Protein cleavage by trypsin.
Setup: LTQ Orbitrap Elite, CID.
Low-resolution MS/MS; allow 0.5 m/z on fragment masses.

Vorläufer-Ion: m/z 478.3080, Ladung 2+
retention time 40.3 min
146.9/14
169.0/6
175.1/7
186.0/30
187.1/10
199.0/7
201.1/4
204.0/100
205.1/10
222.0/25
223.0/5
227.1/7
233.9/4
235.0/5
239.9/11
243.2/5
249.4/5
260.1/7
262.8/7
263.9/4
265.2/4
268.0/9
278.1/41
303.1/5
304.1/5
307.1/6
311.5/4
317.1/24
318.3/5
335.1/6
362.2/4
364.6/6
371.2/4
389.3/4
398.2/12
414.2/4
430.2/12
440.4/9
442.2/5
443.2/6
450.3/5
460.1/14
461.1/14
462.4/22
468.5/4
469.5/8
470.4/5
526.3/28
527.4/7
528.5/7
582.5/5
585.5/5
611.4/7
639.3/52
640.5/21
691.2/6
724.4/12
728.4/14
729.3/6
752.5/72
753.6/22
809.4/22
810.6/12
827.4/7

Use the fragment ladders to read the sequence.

For precursor m/z 478.3080 and charge 2+: neutral mass 954.601 Da.

The y series is read from the C-terminus and starts from water plus a proton (19.018):
y1 146.9: +127.9 = K/Q
y2 204.0: +57.1 = G
y3 317.1: +113.1 = L/I
y4 430.2: +113.1 = L/I
The last y ion falls 525.4 short of MH+, which corresponds to a gap (residues unknown)

b ions read from the N-terminal end; the starting point is a proton (1.007):
b(n) 398.2: +397.2 = a gap (residues unknown)
b(n) 526.3: +128.1 = K/Q
b(n) 639.3: +113.0 = L/I
b(n) 752.5: +113.2 = L/I
b(n) 809.4: +56.9 = G
How far from the last b ion to MH+ minus water? 128.2 = K/Q

Partial sequence: {397.2}(K/Q)LLG(K/Q). Any L could be I.

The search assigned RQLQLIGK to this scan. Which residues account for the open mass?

RQL accounts for the 397.2 gap (calc. 397.244).
Calculated mass 954.597 Da; observed 954.601 Da.

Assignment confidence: 99%
Fragment ions:
* 146.9 = y1
* 186.0 = y2-H2O
* 204.0 = y2
* 268.0 = b2-NH3
* 317.1 = y3
* 398.2 = b3
* 430.2 = y4
* 526.3 = b4
* 527.4 = b4 M+1
* 639.3 = b5
* 640.5 = b5 M+1
* 724.4 = a6
* 752.5 = b6
* 753.6 = b6 M+1
* 809.4 = b7